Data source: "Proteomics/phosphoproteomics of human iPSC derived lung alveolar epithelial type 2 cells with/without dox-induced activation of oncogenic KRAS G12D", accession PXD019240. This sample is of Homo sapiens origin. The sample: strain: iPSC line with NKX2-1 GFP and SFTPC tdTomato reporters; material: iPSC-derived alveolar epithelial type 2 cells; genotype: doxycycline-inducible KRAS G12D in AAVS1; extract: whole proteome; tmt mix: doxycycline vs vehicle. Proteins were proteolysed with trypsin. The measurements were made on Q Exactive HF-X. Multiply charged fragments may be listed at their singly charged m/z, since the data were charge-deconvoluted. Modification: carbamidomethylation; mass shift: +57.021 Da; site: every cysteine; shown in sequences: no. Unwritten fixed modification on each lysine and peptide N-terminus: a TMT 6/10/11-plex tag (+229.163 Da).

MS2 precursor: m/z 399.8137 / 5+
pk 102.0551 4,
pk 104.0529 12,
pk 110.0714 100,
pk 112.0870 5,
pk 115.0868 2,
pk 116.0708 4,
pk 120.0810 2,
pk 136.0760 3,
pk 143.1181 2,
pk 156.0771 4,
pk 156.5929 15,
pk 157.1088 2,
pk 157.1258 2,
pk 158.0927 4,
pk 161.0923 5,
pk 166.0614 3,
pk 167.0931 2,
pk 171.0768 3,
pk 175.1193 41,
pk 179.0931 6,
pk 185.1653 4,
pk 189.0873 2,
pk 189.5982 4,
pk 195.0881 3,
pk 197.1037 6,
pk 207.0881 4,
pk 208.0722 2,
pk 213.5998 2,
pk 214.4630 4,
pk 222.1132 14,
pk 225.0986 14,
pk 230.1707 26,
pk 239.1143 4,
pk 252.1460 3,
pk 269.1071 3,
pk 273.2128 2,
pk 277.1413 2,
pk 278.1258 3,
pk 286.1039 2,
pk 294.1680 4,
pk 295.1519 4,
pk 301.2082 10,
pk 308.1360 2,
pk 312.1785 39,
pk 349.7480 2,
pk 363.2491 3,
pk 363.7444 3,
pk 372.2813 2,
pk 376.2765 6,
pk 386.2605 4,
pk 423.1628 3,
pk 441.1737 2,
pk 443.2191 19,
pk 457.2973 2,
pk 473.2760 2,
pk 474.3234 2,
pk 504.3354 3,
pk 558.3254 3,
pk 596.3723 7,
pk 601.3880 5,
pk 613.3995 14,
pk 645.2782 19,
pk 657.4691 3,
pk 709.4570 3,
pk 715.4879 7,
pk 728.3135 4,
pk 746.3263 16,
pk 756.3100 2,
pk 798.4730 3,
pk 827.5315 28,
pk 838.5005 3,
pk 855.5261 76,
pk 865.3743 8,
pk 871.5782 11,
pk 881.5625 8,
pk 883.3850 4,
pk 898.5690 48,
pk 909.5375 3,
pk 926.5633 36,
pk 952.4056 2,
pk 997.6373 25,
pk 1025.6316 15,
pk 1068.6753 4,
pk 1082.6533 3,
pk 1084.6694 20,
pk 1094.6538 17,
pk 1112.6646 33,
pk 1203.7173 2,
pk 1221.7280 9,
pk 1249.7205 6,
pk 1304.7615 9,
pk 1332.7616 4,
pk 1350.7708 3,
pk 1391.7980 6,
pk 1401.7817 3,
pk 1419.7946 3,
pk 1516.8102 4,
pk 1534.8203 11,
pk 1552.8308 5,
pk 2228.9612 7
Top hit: AVGRLEAVSHTSDMHR
Confidence: 99%
Mods: only the fixed ones
Elemental formula: C80[13C]4H140N27[15N]O26S
Calculated monoisotopic mass: 1994.0319 Da
Precursor error: +0.1 ppm
Protein: Adenylyl cyclase-associated protein 1 (CAP1, Q01518)
Position in protein: 14-29
Species: Homo sapiens
Order not fixed by the main ion series: V2-G3, S12-D13
Assignments:
| m/z | ion |
|---|---|
| 175.12 | y1 |
| 312.18 | y2 |
| 156.59 | y2++ |
| 443.22 | y3 |
| 222.11 | y3++ |
| 645.28 | y5 |
| 746.33 | y6 |
| 883.39 | y7 |
| 301.21 | b1 |
| 457.30 | b3 |
| 613.40 | b4 |
| 363.74 | b5++ |
| 855.53 | b6 |
| 926.56 | b7 |
| 1025.63 | b8 |
| 1112.66 | b9 |
| 1249.72 | b10 |
| 1350.77 | b11 |
| 1552.83 | b13 |
| 157.11 | y1-H2O |
| 158.09 | y1-NH3 |
| 294.17 | y2-H2O |
| 295.15 | y2-NH3 |
| 213.60 | y3-NH3++ |
| 728.31 | y6-H2O |
| 865.37 | y7-H2O |
| 952.41 | y8-H2O |
| 596.37 | b4-NH3 |
| 709.46 | b5-NH3 |
| 838.50 | b6-NH3 |
| 909.54 | b7-NH3 |
| 1094.65 | b9-H2O |
| 1332.76 | b11-H2O |
| 1419.79 | b12-H2O |
| 1534.82 | b13-H2O |
| 273.21 | a1 |
| 372.28 | a2 |
| 827.53 | a6 |
| 898.57 | a7 |
| 997.64 | a8 |
| 1084.67 | a9 |
| 1221.73 | a10 |
| 161.09 | int. TS-CO |
| 171.08 | int. TS-H2O |
| 189.09 | int. TS |
| 197.10 | int. SH-CO |
| 207.09 | int. SH-H2O |
| 225.10 | int. SH |
| 239.11 | int. HT |
| 269.11 | int. MH |
| 441.17 | int. HTSD |
| 102.06 | Imm-E |
| 104.05 | Imm-M |
| 110.07 | Imm-H |
| 112.09 | Imm-R-NH3 |
| 230.17 | whole tag |